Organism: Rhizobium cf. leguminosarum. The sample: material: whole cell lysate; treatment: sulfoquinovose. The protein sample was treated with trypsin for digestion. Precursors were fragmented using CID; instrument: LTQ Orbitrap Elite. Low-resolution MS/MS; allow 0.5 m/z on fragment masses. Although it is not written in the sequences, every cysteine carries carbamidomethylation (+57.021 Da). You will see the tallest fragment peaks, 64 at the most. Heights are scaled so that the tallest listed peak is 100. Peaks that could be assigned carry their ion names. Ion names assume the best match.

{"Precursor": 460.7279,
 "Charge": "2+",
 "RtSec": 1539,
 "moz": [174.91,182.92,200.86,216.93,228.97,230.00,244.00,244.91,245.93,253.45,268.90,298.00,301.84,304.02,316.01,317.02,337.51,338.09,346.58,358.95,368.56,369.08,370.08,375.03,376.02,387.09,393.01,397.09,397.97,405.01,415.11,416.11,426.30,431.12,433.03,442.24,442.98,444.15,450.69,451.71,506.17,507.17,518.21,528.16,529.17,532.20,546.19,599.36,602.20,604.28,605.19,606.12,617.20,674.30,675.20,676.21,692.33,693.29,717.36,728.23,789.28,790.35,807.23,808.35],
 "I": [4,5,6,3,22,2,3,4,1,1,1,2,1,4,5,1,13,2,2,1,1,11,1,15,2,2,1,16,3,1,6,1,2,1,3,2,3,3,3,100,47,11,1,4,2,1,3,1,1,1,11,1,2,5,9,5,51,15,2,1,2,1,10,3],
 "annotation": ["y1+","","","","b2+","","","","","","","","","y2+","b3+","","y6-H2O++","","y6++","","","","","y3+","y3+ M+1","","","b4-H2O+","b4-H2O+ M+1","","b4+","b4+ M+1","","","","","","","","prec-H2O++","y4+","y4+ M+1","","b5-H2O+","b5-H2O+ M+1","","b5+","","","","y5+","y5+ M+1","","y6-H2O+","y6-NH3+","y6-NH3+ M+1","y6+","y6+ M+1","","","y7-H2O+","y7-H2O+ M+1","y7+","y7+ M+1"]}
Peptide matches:
1. IDSVMAER, 99%
Mods: none
Error: -2.2 ppm
Share of listed intensity explained: 82%
Measured neutral mass: 919.441 Da
Order not fixed by the main ion series: none